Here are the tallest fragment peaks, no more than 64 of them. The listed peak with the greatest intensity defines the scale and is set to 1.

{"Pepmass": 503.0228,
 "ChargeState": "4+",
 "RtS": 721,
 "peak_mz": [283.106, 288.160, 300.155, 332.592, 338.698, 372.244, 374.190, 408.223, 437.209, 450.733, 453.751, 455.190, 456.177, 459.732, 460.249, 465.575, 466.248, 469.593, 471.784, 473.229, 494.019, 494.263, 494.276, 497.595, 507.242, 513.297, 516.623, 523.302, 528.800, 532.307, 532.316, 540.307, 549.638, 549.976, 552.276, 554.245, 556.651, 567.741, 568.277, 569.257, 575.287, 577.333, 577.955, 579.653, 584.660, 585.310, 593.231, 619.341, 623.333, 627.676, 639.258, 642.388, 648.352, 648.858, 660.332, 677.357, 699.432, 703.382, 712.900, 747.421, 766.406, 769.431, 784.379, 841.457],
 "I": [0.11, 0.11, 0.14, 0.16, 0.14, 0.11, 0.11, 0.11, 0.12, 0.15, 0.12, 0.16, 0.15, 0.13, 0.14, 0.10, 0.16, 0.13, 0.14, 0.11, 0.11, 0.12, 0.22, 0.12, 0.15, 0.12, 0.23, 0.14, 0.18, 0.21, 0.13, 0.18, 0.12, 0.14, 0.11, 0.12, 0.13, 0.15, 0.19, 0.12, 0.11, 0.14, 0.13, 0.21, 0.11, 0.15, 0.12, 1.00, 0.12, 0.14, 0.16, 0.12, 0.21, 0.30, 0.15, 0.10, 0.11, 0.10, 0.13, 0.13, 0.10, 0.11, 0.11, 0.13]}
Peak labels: 619.341 is y6, 648.858 is y12^2 13C, 648.352 is y12^2, 532.307 is y5, 568.277 is b5-18, 455.190 is b4-18, 456.177 is b4-17, 627.676 is y17^3, 523.302 is y10^2, 569.257 is b5-17, 784.379 is b7-17, 575.287 is b10^2, 584.660 is y16^3
Candidate: QESQIKSYGQLKSSGQLK
Match confidence: 90%
PTMs: none
Elemental formula: C86H145N25O30
Calculated mass: 2008.0589 Da
Precursor mass error: +1.6 ppm
Explained intensity: 30%
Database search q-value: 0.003
Neutral mass: 2008.062 Da

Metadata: Derived from Mus musculus. Conditions of this sample: material: muscle; extract: endogenous peptide extract. Keep in mind that nobody digested this sample with a protease before measuring it. Tandem mass spectra were obtained on timsTOF HT.